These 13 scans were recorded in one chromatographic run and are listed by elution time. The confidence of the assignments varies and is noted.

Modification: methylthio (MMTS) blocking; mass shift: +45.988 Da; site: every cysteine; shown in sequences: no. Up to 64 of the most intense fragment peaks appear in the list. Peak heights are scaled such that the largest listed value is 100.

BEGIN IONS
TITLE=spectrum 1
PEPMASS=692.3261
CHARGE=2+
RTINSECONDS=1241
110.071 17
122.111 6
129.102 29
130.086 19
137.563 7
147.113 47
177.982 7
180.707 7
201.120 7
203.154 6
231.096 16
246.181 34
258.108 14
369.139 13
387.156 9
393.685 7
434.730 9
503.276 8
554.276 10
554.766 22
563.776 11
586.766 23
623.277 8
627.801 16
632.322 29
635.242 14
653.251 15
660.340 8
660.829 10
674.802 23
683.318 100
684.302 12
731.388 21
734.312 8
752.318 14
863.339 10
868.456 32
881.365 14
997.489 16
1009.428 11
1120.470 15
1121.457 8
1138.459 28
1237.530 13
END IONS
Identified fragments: 147.113 is y1, 246.181 is y2, 503.276 is y4, 632.322 is y5, 731.388 is y6, 868.456 is y7, 434.730 is y7++, 997.489 is y8, 627.801 is y10++, 387.156 is b3, 653.251 is b5, 752.318 is b6, 881.365 is b7, 1009.428 is b8, 1138.459 is b9, 1237.530 is b10, 129.102 is y1-H2O, 130.086 is y1-NH3, 554.276 is y9-H2O++, 554.766 is y9-NH3++, 369.139 is b3-H2O, 635.242 is b5-H2O, 734.312 is b6-H2O, 863.339 is b7-H2O, 1120.470 is b9-H2O, 1121.457 is b9-NH3, 231.096 is a2, 683.318 is p-H2O++, 258.108 is int EQ, 110.071 is imm H
Sequence: EEQEHVEQEVK (secure, 98%)

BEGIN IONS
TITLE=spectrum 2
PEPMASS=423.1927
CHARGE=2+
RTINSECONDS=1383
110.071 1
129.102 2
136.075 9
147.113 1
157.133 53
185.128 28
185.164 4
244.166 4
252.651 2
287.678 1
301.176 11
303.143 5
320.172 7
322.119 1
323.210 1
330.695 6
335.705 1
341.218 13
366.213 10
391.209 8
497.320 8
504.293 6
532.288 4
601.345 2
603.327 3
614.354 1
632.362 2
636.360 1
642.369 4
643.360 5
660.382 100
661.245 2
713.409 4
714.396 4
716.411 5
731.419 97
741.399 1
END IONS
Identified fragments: -
Sequence: unknown
Some peaks fit a peptide that may have been co-isolated: LAYRPPK [z=2] - 147.113 is y1, 185.128 is b2, 244.166 is y2, 341.218 is y3, 497.320 is y4, 504.293 is b4, 601.345 is b5, 660.382 is y5, 731.419 is y6

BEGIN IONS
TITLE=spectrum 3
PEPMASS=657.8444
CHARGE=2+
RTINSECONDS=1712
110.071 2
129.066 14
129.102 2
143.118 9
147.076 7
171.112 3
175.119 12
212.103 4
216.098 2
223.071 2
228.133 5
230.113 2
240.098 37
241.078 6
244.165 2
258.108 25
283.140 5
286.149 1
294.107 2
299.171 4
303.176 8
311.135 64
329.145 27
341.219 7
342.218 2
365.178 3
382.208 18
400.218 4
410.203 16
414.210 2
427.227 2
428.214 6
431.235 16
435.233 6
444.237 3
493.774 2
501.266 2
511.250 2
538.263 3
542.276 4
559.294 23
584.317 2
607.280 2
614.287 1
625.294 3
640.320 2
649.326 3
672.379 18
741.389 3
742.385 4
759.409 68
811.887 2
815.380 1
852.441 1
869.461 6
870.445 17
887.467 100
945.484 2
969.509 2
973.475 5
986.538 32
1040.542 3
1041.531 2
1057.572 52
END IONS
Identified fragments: 175.119 is y1, 303.176 is y2, 431.235 is y3, 559.294 is y4, 672.379 is y5, 759.409 is y6, 887.467 is y7, 444.237 is y7++, 986.538 is y8, 493.774 is y8++, 1057.572 is y9, 258.108 is b2, 329.145 is b3, 428.214 is b4, 286.149 is y2-NH3, 414.210 is y3-NH3, 742.385 is y6-NH3, 869.461 is y7-H2O, 870.445 is y7-NH3, 435.233 is y7-H2O++, 969.509 is y8-NH3, 1040.542 is y9-NH3, 584.317 is y10-H2O++, 240.098 is b2-H2O, 241.078 is b2-NH3, 311.135 is b3-H2O, 410.203 is b4-H2O, 538.263 is b5-H2O, 625.294 is b6-H2O, 230.113 is a2, 400.218 is a4, 649.326 is p-NH3++, 143.118 is int AV-CO, 171.112 is int AV, 216.098 is int QS, 228.133 is int VQ, 299.171 is int QAV, 427.227 is int QAVQ
Sequence: EQAVQSLQQQR (secure, 99%)

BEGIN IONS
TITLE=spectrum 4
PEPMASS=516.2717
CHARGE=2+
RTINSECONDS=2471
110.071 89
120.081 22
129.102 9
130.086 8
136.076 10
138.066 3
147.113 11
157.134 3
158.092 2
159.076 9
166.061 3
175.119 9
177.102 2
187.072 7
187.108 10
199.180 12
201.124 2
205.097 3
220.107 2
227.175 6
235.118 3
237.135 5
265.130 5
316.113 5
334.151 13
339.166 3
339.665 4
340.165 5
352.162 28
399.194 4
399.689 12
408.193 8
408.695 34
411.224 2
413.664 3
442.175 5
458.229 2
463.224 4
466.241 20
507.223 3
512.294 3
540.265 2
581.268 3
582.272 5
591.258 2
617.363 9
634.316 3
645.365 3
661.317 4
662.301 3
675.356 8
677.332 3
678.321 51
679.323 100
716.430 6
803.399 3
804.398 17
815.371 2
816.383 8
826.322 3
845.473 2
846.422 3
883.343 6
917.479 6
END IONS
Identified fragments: 147.113 is y1, 617.363 is y6, 716.430 is y7, 845.473 is y8, 187.072 is b2, 316.113 is b3, 129.102 is y1-H2O, 130.086 is y1-NH3, 159.076 is a2
Sequence: DAEVGSNLVK (favoured, 65%)
Probably mixed in: ILEYISHR [z=2] - 175.119 is y1, 227.175 is b2, 512.294 is y4, 675.356 is y5, 804.398 is y6, 917.479 is y7

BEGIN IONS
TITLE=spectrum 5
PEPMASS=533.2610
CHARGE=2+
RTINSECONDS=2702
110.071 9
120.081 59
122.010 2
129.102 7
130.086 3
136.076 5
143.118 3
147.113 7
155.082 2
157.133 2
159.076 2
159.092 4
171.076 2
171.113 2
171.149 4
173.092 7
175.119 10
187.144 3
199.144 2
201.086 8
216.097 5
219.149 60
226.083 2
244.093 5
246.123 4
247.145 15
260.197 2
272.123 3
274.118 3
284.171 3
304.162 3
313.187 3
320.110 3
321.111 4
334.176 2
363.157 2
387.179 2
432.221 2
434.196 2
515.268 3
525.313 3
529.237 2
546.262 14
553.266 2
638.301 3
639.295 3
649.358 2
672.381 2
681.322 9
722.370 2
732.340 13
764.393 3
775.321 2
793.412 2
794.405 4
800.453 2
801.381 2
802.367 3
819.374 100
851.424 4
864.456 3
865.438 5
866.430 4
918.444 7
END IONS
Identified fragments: 175.119 is y1, 304.162 is y2, 432.221 is y3, 546.262 is y4, 732.340 is y5, 819.374 is y6, 918.444 is y7, 247.145 is b2, 334.176 is b3, 529.237 is y4-NH3, 219.149 is a2, 246.123 is int SW-CO, 274.118 is int SW, 120.081 is imm F, 159.092 is imm W
Sequence: FVSWNQER (secure, 98%)

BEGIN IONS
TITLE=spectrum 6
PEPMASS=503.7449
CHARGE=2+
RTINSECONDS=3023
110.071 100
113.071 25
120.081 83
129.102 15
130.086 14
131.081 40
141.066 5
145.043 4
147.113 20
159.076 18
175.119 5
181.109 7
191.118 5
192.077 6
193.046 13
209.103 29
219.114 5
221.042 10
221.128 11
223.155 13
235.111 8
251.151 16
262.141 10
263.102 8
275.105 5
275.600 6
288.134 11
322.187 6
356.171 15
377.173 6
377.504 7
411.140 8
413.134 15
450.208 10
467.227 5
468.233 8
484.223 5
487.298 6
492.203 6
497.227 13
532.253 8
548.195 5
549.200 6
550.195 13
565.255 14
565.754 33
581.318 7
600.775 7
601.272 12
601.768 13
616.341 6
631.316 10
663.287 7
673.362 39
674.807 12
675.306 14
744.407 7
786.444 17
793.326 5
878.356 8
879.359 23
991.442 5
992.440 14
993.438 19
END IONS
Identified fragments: 175.119 is y1, 487.298 is y4, 616.341 is y5, 673.362 is y6, 786.444 is y7, 221.042 is b2, 193.046 is a2
Sequence: ACLGEQLAR (probable, 90%)

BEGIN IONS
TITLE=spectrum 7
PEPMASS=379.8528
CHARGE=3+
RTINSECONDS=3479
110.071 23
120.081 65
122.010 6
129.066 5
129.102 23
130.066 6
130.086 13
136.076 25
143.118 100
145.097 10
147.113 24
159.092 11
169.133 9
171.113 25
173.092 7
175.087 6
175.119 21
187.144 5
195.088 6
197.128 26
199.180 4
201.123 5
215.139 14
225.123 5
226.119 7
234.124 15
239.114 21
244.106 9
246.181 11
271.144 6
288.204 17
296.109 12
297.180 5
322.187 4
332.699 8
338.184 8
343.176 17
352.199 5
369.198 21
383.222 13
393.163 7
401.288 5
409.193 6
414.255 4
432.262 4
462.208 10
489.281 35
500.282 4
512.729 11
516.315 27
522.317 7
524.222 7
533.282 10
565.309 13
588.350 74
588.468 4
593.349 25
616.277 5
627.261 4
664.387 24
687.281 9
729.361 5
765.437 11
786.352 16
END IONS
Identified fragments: 147.113 is y1, 296.109 is y2, 409.193 is y3, 524.222 is y4, 687.281 is y5, 786.352 is y6, 462.208 is y7++, 512.729 is y8++, 215.139 is b2, 352.199 is b3, 729.361 is b6, 129.102 is y1-H2O, 130.086 is y1-NH3, 197.128 is b2-H2O, 187.144 is a2, 338.184 is int THV, 110.071 is imm H, 136.076 is imm Y
Sequence: LTHVYDLCK (secure, 99%)

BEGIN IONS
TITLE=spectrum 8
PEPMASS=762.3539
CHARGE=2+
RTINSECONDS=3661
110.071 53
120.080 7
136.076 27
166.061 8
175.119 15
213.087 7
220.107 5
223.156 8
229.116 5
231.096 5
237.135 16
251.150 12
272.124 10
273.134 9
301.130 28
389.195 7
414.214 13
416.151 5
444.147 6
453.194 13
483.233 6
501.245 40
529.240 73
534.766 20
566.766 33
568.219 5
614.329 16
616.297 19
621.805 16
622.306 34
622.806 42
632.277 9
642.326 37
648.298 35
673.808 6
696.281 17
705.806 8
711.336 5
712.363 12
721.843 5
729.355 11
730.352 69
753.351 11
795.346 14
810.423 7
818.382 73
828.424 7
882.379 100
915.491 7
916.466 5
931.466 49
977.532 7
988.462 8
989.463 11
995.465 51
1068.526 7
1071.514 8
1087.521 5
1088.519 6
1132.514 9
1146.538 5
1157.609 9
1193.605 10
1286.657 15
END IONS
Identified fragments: 175.119 is y1, 453.194 is y3, 568.219 is y4, 696.281 is y5, 795.346 is y6, 882.379 is y7, 995.465 is y8, 1132.514 is y9, 566.766 is y9++, 648.298 is y10++, 705.806 is y11++, 229.116 is b2, 529.240 is b4, 642.326 is b5, 729.355 is b6, 828.424 is b7, 1071.514 is b9, 389.195 is y3-CH4SO, 632.277 is y5-CH4SO, 818.382 is y7-CH4SO, 931.466 is y8-CH4SO, 1068.526 is y9-CH4SO, 534.766 is y9-CH4SO++, 616.297 is y10-CH4SO++, 673.808 is y11-CH4SO++, 711.336 is b6-H2O, 810.423 is b7-H2O, 501.245 is a4, 614.329 is a5, 730.352 is p-CH4SO++, 753.351 is p-H2O++, 223.156 is int HI-CO, 251.150 is int HI, 273.134 is int YH-CO, 301.130 is int YH, 414.214 is int YHI, 110.071 is imm H, 136.076 is imm Y
Sequence: LDYHISVQDMM(+15.99)R (uncertain, 55%) / LDYHISVQDM(+15.99)MR (uncertain, 45%)
Localization is not certain.

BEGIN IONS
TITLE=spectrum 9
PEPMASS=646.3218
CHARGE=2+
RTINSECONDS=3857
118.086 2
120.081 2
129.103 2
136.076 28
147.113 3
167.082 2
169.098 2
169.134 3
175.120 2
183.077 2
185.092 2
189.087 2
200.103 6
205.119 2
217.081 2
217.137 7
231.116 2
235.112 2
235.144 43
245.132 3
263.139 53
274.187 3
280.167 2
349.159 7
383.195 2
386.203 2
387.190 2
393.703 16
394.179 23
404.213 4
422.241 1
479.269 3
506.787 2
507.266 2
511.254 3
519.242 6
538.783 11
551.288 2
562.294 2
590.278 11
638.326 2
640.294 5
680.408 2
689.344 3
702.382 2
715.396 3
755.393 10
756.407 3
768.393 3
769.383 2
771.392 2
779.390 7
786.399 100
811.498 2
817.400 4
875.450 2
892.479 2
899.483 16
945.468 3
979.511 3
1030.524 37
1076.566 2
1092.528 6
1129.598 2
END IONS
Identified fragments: 175.120 is y1, 274.187 is y2, 702.382 is y6, 817.400 is y7, 945.468 is y8, 1092.528 is y9, 200.103 is b2, 183.077 is b2-NH3, 120.081 is imm F
Sequence: AQFQDALEDVR (probable, 90%)
Probably mixed in: YVMLPVADQEK [z=2] - 147.113 is y1, 263.139 is b2, 394.179 is b3, 404.213 is y3, 507.266 is b4, 519.242 is y4, 590.278 is y5, 689.344 is y6, 786.399 is y7, 899.483 is y8, 1030.524 is y9, 1129.598 is y10

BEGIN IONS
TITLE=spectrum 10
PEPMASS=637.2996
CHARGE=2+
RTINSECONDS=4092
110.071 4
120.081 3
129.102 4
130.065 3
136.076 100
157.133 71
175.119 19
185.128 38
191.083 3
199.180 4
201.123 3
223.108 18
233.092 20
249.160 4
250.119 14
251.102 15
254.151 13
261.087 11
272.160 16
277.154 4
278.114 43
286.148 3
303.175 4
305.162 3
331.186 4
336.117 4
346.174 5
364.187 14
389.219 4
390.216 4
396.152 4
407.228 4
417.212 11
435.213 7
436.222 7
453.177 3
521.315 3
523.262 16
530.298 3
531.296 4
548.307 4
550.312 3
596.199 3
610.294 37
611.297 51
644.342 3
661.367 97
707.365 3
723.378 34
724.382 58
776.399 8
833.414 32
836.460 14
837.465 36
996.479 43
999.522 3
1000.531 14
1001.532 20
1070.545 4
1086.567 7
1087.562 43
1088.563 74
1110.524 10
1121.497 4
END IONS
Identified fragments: 175.119 is y1, 661.367 is y5, 331.186 is y5++, 776.399 is y6, 833.414 is y7, 417.212 is y7++, 996.479 is y8, 1110.524 is y9, 278.114 is b2, 644.342 is y5-NH3, 261.087 is b2-NH3, 596.199 is b5-NH3, 250.119 is a2, 336.117 is int YGD, 120.081 is imm F, 136.076 is imm Y
Sequence: YNYGDPEFLR (secure, 99%)

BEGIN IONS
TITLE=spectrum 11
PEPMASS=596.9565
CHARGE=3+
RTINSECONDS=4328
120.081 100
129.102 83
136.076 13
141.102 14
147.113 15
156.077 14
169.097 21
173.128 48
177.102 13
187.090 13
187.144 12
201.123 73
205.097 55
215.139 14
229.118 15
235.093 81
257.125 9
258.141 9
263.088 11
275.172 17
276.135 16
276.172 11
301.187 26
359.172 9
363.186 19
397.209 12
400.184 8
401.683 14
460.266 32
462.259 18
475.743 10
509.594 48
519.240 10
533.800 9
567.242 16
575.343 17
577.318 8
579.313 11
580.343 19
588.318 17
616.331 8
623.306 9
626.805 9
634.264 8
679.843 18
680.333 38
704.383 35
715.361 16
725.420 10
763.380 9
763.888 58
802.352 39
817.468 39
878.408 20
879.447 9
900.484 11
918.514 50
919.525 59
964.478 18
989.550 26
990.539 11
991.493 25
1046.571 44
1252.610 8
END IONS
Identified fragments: 147.113 is y1, 275.172 is y2, 519.240 is y4, 634.264 is y5, 802.352 is y7, 401.683 is y7++, 623.306 is y11++, 679.843 is y12++, 715.361 is y13++, 763.888 is y14++, 509.594 is y14+++, 263.088 is b2, 129.102 is y1-H2O, 258.141 is y2-NH3, 187.090 is y3-NH3++, 1252.610 is b12-H2O, 626.805 is b12-H2O++, 235.093 is a2, 397.209 is int PALD
Sequence: CIPALDSLKPADEDQK (secure, 99%)
Probably mixed in: FGATLEIVTDK [z=2] - 205.097 is b2, 276.135 is b3, 363.186 is y3, 575.343 is y5, 704.383 is y6, 817.468 is y7, 918.514 is y8, 989.550 is y9, 1046.571 is y10

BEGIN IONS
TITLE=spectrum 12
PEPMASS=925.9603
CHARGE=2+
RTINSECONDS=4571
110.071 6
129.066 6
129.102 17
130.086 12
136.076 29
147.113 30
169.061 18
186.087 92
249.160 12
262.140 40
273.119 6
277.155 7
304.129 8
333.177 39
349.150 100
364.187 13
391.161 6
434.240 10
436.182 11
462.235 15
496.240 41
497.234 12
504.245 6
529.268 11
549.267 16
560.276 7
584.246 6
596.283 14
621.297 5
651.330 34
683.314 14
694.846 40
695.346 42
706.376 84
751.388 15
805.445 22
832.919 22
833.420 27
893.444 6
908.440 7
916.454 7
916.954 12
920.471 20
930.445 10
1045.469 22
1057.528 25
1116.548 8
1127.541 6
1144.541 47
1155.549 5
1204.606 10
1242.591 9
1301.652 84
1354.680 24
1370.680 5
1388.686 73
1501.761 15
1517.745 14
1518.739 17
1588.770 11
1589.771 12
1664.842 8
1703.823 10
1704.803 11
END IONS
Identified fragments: 147.113 is y1, 262.140 is y2, 333.177 is y3, 496.240 is y4, 706.376 is y6, 805.445 is y7, 920.471 is y8, 1057.528 is y9, 529.268 is y9++, 1204.606 is y10, 1301.652 is y11, 651.330 is y11++, 1388.686 is y12, 694.846 is y12++, 1501.761 is y13, 751.388 is y13++, 1664.842 is y14, 832.919 is y14++, 186.087 is b2, 349.150 is b3, 462.235 is b4, 549.267 is b5, 930.445 is b8, 1045.469 is b9, 1144.541 is b10, 621.297 is b11++, 1354.680 is b12, 1517.745 is b13, 1588.770 is b14, 129.102 is y1-H2O, 130.086 is y1-NH3, 1370.680 is y12-H2O, 169.061 is b2-NH3, 434.240 is a4, 1116.548 is a10, 916.454 is p-H2O++, 916.954 is p-NH3++, 249.160 is int YI-CO, 277.155 is int YI, 364.187 is int YIS, 560.276 is int PIYAD, 596.283 is int PFHDV, 110.071 is imm H, 136.076 is imm Y, 695.346 is y12++ M+1, 833.420 is y14++ M+1, 1518.739 is b13 M+1, 1589.771 is b14 M+1
Sequence: GQYISPFHDVPIYADK at M+1 (probable, 90%)

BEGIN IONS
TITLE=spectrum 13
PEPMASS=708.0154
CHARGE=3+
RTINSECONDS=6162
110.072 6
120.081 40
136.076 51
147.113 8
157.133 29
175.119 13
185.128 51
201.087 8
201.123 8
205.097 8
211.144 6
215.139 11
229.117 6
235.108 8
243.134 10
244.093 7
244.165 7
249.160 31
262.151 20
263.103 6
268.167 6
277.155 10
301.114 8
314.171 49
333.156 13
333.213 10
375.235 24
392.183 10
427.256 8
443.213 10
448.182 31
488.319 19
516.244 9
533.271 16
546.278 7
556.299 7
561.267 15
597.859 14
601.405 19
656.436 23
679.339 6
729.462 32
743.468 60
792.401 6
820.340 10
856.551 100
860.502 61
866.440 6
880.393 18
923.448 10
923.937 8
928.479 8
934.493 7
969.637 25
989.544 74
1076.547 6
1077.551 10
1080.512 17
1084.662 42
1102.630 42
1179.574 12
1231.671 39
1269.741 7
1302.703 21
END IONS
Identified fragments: 147.113 is y1, 244.165 is y2, 880.393 is y8, 1080.512 is y10, 1179.574 is y11, 792.401 is y15++, 923.448 is y17++, 277.155 is b2, 392.183 is b3, 249.160 is a2, 110.072 is imm H, 120.081 is imm F, 136.076 is imm Y
Sequence: YLDFFSGIVTVGVGHCHPK (probable, 90%)
Probably mixed in: IAELEMQLLLSR [z=2] - 175.119 is y1, 185.128 is b2, 262.151 is y2, 314.171 is b3, 375.235 is y3, 427.256 is b4, 488.319 is y4, 556.299 is b5, 601.405 is y5, 729.462 is y6, 860.502 is y7, 928.479 is b8, 989.544 is y8, 1102.630 is y9, 1231.671 is y10, 1302.703 is y11

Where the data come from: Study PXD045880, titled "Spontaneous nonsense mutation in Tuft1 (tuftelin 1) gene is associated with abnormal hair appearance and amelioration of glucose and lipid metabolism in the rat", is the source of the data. This one is from Rattus norvegicus. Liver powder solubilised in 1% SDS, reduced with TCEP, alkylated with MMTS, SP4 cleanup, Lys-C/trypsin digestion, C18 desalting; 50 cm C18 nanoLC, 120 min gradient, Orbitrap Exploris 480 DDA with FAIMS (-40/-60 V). Conditions of this sample: strain: BXH6 recombinant inbred; material: liver; genotype: wild type. Digestion protease: trypsin. Which instrument and fragmentation? Orbitrap Exploris 480 and HCD.